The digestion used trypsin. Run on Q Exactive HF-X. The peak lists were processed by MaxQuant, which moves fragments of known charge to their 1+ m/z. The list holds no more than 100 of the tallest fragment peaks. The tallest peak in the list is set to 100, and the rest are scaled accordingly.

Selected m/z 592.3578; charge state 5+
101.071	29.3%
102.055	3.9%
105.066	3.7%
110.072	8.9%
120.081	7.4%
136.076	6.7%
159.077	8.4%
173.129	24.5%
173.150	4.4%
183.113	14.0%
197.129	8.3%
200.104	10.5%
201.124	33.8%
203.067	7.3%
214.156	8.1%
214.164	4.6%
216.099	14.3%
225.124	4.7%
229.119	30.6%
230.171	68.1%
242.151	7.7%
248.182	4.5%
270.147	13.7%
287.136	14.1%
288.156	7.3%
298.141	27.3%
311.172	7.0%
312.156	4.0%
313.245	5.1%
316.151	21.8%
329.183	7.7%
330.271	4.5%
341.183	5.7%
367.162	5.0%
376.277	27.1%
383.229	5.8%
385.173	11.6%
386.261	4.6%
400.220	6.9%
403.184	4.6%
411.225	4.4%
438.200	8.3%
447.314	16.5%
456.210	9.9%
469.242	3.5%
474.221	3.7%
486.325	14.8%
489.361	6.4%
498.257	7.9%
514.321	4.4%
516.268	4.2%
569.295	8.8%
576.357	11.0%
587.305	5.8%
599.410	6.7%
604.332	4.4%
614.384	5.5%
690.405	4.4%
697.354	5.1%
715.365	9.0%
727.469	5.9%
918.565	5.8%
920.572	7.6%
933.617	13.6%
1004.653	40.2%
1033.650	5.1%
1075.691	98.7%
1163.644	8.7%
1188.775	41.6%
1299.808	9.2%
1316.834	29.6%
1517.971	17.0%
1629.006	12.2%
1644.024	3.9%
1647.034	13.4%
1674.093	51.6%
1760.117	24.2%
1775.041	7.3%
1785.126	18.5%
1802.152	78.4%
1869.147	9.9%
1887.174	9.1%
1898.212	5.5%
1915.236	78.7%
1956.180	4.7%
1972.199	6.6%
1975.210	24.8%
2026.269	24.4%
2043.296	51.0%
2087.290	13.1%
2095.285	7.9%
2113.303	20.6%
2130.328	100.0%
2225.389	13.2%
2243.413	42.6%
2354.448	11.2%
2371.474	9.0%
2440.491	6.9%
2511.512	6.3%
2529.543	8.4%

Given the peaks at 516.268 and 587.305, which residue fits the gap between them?
A gap of 71.037 fits alanine (A), residue mass 71.037.

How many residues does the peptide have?
Length: 21 residues.

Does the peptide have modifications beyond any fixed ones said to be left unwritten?
Yes - a TMT 6/10/11-plex tag on K13, a TMT 6/10/11-plex tag on K18 and a TMT 6/10/11-plex tag on K21.

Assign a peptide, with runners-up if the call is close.
IDSLSAQLSQLQK[TMT6plex]QLAAK[TMT6plex]EAK[TMT6plex] (0.99)

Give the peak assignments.
mz,ion
2130.328,y13
1075.691,y6
1915.236,y11
1802.152,y10
230.171,cleaved tag
1674.093,y9
2043.296,y12
2243.413,y14
1188.775,y7
1004.653,y5
201.124,a2
229.119,b2
1316.834,y8
101.071,imm(Q)
298.141,b3-H2O
376.277,y1
2026.269,y12-NH3
316.151,b3
2113.303,y13-NH3
1785.126,y10-NH3
447.314,y2
486.325,internal QK[TMT6plex]
216.099,internal SQ
287.136,internal SAQ
933.617,y4
2225.389,y14-H2O
2354.448,y15-NH3
576.357,y3
200.104,internal AQ
1299.808,y8-NH3
2371.474,y15
715.365,b7
569.295,b6-H2O
159.077,internal SA
2529.543,y17
214.156,internal QL-CO
498.257,b5-H2O
329.183,internal QLS
242.151,internal QL
203.067,internal DS
288.156,a3
311.172,internal QLS-H2O
400.220,internal LSAQ
599.410,internal LQK[TMT6plex]
2511.512,y17-H2O
727.469,internal QLQK[TMT6plex]
587.305,b6
1898.212,y11-NH3
614.384,internal QK[TMT6plex]Q
697.354,b7-H2O
403.184,internal DSLS
411.225,b4-H2O
516.268,b5
102.055,imm(E)

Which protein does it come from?
Prelamin-A/C (LMNA, P02545), residues 299 to 319.

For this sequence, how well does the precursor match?
The error is -0.1 ppm relative to the theoretical m/z of 592.3579.